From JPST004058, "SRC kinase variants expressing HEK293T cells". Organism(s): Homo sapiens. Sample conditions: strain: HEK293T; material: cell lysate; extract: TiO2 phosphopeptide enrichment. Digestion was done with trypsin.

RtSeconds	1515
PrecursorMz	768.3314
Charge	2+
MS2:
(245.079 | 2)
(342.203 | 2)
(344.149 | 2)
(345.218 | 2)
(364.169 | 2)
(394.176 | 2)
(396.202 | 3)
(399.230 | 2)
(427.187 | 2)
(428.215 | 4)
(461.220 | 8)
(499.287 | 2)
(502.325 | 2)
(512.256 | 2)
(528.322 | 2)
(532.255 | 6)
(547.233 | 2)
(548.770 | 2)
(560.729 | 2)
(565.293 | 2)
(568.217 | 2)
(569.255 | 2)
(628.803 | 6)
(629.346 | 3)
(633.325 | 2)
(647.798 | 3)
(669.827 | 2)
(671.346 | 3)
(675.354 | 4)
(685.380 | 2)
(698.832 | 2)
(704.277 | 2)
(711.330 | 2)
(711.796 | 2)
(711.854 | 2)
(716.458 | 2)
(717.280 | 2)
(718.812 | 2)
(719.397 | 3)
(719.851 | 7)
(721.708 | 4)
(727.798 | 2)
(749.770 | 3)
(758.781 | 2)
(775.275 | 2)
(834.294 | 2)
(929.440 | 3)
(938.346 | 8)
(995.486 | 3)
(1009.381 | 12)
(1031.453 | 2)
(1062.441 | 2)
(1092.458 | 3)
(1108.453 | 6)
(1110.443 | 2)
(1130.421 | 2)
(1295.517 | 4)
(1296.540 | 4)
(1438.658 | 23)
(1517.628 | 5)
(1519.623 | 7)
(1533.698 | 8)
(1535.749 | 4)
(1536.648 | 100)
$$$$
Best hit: LQGEVAYY[+79.9663]APC[+57.0215]GK
Match confidence: 85%
Alternatives: LQGEVAY[+79.9663]YAPC[+57.0215]GK (prob. 10%)
These differ only in where the modification sits.
Chemical formula: C65H99N16O23PS | Calculated monoisotopic mass: 1534.6527 Da | Error: -2.9 ppm | Observed mass: 1534.648 Da | Residues whose order the peaks leave open: Q2-E4, C11-K13
Peak assignments, taking the likeliest candidate:
m/z 364.169: y3
m/z 428.215: b4
m/z 461.220: y4
m/z 532.255: y5
m/z 711.796: y12++
m/z 775.275: y6
m/z 938.346: y7
m/z 1009.381: y8
m/z 1108.453: y9